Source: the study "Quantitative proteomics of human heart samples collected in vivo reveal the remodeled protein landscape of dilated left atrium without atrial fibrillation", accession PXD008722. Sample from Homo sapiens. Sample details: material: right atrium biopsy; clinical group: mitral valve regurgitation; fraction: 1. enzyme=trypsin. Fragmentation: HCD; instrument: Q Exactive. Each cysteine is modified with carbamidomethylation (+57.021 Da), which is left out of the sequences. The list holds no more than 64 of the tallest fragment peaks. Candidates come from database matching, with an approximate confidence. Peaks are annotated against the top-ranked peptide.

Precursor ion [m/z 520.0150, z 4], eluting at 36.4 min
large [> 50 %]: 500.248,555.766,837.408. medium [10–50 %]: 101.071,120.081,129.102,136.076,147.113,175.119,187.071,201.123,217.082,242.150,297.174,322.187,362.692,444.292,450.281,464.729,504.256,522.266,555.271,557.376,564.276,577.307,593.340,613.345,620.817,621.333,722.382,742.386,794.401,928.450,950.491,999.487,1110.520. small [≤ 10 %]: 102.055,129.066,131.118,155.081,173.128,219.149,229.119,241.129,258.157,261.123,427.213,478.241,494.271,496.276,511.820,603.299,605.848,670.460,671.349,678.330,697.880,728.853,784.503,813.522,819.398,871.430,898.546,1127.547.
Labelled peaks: 175.119 = y1+, 322.187 = y2+, 450.281 = y3+, 613.345 = y4+, 742.386 = y5+, 871.430 = y6+, 928.450 = y7+, 464.729 = y7++, 999.487 = y8+, 500.248 = y8++, 1127.547 = y9+, 564.276 = y9++, 620.817 = y10++, 678.330 = y11++, 728.853 = y12++, 258.157 = b2+, 522.266 = b4+, 621.333 = b5+, 722.382 = b6+, 837.408 = b7+, 950.491 = b8+, 362.692 = y5-H2O++, 427.213 = y6-H2O++, 1110.520 = y9-NH3+, 555.271 = y9-H2O++, 555.766 = y9-NH3++, 241.129 = b2-NH3+, 504.256 = b4-H2O+, 819.398 = b7-H2O+, 494.271 = a4+, 593.340 = a5+, 129.066 = internal AG, 173.128 = internal TV-CO, 187.071 = internal GE, 201.123 = internal TV, 217.082 = internal TD, 229.119 = internal DL, 242.150 = internal LQ, 101.071 = imm. Q, 102.055 = imm. E, 120.081 = imm. F, 136.076 = imm. Y
Call: TRYTVTDLQAGEEYKFR
How sure: almost certain, 99%
Modifications: none | Formula: C92H141N25O30 | Monoisotopic mass: 2076.0276 Da | Bonds covered: 14 of 16 | Species: Homo sapiens | Neutral mass: 2076.031 Da